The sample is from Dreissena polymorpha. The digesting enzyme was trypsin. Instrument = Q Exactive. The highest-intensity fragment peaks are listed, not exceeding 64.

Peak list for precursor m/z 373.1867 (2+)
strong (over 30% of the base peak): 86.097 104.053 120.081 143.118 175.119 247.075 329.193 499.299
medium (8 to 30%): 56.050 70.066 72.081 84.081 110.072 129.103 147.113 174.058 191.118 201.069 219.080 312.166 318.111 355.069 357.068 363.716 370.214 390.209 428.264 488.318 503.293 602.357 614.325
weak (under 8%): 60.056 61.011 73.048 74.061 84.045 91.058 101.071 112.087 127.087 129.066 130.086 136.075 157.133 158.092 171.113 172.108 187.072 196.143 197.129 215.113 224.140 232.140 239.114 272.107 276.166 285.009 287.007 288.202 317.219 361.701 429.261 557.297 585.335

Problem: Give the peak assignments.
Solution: y1 at 175.119; y2 at 232.140; y3 at 329.193; y4 at 428.264; y5 at 499.299; y6 at 614.325; b2 at 247.075; b3 at 318.111; y1-17 at 158.092; y2-17 at 215.113; y3-17 at 312.166; a2 at 219.080; int. AV-28 at 143.118; int. AV at 171.113; int. DA at 187.072; int. VP at 197.129; imm. P at 70.066; imm. V at 72.081; imm. M at 104.053; imm. R-17 at 112.087

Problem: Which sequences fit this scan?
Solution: MDAVPGR (high)

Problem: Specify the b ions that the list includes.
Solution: b2 and b3.

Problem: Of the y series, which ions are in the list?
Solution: y1, y2, y3, y4, y5 and y6.

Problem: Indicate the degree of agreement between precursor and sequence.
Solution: The theoretical value, m/z 373.1867, yields a relative error of 0.0 ppm.

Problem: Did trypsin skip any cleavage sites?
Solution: None were missed.